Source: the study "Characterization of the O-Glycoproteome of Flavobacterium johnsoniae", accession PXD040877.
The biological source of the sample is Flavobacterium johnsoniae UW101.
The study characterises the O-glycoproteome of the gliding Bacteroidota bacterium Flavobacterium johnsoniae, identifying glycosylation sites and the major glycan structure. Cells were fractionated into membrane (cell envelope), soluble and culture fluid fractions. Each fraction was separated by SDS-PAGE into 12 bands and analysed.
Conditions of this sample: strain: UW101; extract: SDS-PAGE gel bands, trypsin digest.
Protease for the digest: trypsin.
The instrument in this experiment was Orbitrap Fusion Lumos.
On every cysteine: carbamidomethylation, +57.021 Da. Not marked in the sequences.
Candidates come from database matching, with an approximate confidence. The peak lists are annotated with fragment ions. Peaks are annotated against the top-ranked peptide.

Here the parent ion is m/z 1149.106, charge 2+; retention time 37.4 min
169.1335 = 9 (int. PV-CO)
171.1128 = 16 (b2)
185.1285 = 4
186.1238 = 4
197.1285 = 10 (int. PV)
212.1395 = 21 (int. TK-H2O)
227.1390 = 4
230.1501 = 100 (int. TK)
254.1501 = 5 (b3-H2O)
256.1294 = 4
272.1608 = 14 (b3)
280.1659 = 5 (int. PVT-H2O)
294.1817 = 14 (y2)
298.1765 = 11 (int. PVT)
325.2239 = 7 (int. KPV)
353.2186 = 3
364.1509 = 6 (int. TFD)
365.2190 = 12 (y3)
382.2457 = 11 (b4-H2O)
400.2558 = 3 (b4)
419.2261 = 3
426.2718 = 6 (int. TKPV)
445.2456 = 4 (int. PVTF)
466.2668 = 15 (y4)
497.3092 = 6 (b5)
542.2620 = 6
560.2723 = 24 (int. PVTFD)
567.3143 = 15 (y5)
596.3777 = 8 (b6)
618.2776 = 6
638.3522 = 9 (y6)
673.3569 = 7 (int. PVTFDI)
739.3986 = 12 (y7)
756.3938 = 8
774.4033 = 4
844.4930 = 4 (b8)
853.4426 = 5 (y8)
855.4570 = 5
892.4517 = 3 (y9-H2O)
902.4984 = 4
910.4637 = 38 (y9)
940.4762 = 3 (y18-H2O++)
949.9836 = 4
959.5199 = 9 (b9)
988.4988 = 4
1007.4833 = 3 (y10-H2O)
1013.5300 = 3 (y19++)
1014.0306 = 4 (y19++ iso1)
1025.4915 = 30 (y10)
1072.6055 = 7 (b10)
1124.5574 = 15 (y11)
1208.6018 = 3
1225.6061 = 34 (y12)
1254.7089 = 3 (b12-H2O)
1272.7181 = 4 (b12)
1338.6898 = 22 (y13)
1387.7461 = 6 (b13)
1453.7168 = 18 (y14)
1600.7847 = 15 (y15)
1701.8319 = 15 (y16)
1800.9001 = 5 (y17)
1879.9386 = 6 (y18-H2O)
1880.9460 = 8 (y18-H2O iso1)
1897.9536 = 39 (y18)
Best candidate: GITKPVTFDITVN(deam)GNTATTAFK
Confidence: confident
Mods: deamidation on N13 | Monoisotopic mass: 2296.1951 Da | Share of listed intensity explained: 91% | Cleavages seen: 19 of 21 | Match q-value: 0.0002 | Protein match: Lipid/polyisoprenoid-binding YceI-like domain-containing protein (Fjoh_4888, A5FA81) | Residues: 131-152 | Organism: Flavobacterium johnsoniae | Precursor neutral mass: 2296.197 Da